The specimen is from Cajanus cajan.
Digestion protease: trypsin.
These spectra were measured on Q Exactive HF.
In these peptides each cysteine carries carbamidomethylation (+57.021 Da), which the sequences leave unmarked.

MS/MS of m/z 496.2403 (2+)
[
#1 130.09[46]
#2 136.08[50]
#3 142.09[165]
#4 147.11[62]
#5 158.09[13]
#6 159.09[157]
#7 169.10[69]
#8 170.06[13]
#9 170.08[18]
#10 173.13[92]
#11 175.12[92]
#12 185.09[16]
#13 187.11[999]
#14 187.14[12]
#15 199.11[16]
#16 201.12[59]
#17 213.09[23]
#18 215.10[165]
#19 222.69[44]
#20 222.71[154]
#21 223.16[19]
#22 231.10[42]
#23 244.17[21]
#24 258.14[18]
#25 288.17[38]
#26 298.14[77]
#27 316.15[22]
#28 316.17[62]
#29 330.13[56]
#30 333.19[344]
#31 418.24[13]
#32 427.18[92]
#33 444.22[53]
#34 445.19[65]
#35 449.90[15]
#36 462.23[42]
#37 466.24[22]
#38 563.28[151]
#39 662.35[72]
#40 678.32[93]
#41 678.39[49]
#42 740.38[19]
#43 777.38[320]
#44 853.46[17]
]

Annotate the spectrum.
147.11 → y(1)
333.19 → y(2)
462.23 → y(3)
563.28 → y(4)
662.35 → y(5)
777.38 → y(6)
215.10 → b(2)
330.13 → b(3)
130.09 → y(1)-NH3
316.17 → y(2)-NH3
444.22 → y(3)-H2O
187.11 → a(2)
173.13 → int. VT-CO
201.12 → int. VT
213.09 → int. TE-H2O
231.10 → int. TE
298.14 → int. DVT-H2O
316.15 → int. DVT
445.19 → int. DVTE
159.09 → W immonium

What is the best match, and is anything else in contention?
DVDVTEWK (0.99)

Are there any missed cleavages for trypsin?
None present.